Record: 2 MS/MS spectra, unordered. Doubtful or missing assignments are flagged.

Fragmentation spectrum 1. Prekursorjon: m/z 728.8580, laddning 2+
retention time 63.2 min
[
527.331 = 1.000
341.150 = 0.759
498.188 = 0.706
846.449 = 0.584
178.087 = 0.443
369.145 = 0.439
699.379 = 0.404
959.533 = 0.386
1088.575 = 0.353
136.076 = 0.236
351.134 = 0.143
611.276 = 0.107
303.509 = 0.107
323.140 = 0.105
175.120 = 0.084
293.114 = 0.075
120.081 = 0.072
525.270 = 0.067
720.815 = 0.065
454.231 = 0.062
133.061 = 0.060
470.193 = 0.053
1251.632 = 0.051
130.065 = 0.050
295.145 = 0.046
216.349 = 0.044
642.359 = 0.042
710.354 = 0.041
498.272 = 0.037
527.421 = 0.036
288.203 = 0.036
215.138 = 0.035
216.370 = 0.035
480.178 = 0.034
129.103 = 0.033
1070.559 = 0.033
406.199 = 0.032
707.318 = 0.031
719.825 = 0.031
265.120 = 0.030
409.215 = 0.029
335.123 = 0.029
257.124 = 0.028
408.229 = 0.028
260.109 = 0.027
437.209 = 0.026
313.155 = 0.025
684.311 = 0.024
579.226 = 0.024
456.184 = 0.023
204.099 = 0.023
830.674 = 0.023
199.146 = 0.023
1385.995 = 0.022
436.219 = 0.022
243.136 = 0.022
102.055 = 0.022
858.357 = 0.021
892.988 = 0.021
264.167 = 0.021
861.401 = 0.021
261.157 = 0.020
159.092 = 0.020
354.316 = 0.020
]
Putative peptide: (+42.01)-YYELFGDPAALR [0.75]
Fragment annotation:
m/z 175.120: y1
m/z 288.203: y2
m/z 527.331: y5
m/z 642.359: y6
m/z 699.379: y7
m/z 846.449: y8
m/z 959.533: y9
m/z 1088.575: y10
m/z 1251.632: y11
m/z 369.145: b2
m/z 498.188: b3
m/z 611.276: b4
m/z 1070.559: y10-H2O
m/z 351.134: b2-H2O
m/z 480.178: b3-H2O
m/z 178.087: a1
m/z 341.150: a2
m/z 470.193: a3
m/z 215.138: internal EL-CO
m/z 243.136: internal EL
m/z 265.120: internal YE-CO
m/z 293.114: internal YE
m/z 406.199: internal YEL
m/z 102.055: E immonium
m/z 120.081: F immonium
m/z 136.076: Y immonium

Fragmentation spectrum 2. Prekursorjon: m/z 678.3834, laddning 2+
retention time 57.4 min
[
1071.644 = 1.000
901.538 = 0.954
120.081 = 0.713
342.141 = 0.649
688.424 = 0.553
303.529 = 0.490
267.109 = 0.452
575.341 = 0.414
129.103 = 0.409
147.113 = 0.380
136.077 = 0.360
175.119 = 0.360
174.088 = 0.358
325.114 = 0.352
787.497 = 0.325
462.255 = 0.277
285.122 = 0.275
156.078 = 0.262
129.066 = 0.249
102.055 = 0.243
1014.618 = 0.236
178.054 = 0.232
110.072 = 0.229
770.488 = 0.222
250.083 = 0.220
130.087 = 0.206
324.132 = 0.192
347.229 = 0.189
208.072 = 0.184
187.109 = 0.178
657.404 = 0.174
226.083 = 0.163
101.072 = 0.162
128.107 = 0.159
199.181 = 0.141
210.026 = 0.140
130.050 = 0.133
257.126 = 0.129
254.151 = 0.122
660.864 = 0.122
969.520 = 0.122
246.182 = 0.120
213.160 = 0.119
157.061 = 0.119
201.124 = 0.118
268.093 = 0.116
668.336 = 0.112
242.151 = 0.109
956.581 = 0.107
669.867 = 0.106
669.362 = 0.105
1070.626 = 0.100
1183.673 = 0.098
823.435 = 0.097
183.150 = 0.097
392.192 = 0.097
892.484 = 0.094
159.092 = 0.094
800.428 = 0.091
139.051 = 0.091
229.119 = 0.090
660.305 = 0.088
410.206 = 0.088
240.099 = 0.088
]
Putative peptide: (+42.01)-NQGINVIIDTVK [0.80]
Fragment annotation:
m/z 147.113: y1
m/z 246.182: y2
m/z 347.229: y3
m/z 462.255: y4
m/z 575.341: y5
m/z 688.424: y6
m/z 787.497: y7
m/z 901.538: y8
m/z 1014.618: y9
m/z 1071.644: y10
m/z 157.061: b1
m/z 285.122: b2
m/z 342.141: b3
m/z 668.336: b6
m/z 129.103: y1-H2O
m/z 130.087: y1-NH3
m/z 267.109: b2-H2O
m/z 268.093: b2-NH3
m/z 324.132: b3-H2O
m/z 325.114: b3-NH3
m/z 129.066: a1
m/z 257.126: a2
m/z 669.867: prec-NH3^2
m/z 201.124: internal TV
m/z 213.160: internal VI
m/z 229.119: internal ID
m/z 101.072: Q immonium

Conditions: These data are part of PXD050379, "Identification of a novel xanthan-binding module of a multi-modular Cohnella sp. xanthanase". Biological source: Cohnella sp. For digestion, trypsin was used. Peptides were fragmented with HCD and the spectra were recorded on Q Exactive HF.